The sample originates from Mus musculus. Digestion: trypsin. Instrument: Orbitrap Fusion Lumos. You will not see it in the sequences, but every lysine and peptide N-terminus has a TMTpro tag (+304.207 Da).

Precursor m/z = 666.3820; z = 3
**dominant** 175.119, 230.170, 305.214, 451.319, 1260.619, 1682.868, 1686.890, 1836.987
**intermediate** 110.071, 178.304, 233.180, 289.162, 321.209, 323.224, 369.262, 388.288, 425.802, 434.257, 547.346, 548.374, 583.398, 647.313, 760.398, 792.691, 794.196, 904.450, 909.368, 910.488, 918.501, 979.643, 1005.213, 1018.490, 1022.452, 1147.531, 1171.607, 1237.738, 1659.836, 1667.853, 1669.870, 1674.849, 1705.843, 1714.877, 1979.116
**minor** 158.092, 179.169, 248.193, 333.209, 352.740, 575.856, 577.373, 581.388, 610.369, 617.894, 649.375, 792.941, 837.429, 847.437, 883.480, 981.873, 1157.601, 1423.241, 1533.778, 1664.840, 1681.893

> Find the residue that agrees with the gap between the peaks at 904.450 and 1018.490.
Measured gap 114.040 versus residue mass 114.043: a match to asparagine (N).

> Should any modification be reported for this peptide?
No, there is none to report.

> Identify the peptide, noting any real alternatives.
KLENGSITQNER - confident

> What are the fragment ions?
158.09,y1-NH3
175.12,y1
305.21,cleaved tag
369.26,b1^2
425.80,b2^2
547.35,b4^2
575.86,b5^2
610.37,b6-H2O^2
647.31,y5
760.40,y6
904.45,y8
979.64,b3
1018.49,y9
1147.53,y10
1237.74,b6
1260.62,y11

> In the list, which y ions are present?
y1, y5, y6, y8, y9, y10 and y11.

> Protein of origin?
Inositol 1,4,5-trisphosphate-gated calcium channel ITPR2 (Itpr2, Q9Z329), residues 458 to 469.

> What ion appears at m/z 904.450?
The ion y8 gives the peak at m/z 904.450; it corresponds to the last 8 residues (GSITQNER), charge 1+.

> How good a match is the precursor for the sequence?
Theoretical m/z 666.3806; mass error +2.2 ppm.